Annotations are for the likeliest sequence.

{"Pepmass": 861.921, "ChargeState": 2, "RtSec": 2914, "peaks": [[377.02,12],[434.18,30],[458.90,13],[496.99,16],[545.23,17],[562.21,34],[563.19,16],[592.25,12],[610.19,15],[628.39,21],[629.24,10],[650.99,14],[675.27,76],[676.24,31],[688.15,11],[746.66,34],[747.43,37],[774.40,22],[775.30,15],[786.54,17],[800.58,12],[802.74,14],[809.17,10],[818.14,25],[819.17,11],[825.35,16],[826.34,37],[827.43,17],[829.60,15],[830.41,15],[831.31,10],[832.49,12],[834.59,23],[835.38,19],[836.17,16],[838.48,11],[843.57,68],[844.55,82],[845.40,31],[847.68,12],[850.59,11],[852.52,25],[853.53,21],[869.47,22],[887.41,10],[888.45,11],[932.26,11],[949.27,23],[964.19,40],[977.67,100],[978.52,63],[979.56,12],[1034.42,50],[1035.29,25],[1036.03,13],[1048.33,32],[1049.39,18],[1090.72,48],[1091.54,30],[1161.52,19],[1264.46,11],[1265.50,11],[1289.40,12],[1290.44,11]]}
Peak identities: 377.02: y3; 434.18: y4; 562.21: y5; 675.27: y6; 774.40: y7; 887.41: y8; 1034.42: y9; 1264.46: y11; 746.66: y13++; 949.27: b8; 1048.33: b9; 1161.52: b10; 1289.40: b11; 869.47: y8-H2O; 818.14: b7-H2O; 563.19: y5 M+1; 676.24: y6 M+1; 819.17: b7-H2O M+1; 1035.29: y9 M+1; 1049.39: b9 M+1; 1265.50: y11 M+1; 1290.44: b11 M+1
Putative peptide: VMVEDDM[+15.9949]LVIQGETK
ID confidence: 98%
Molecular formula: C72H123N17O27S2; Theoretical neutral mass: 1721.8216 Da; Explained intensity: 35%; Order not shown by the fragments: V1-M2, V3-E4, E13-K15

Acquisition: Peptides were generated by digestion with trypsin. For these spectra the fragmentation method was CID. Fragment tolerance: 0.5 m/z.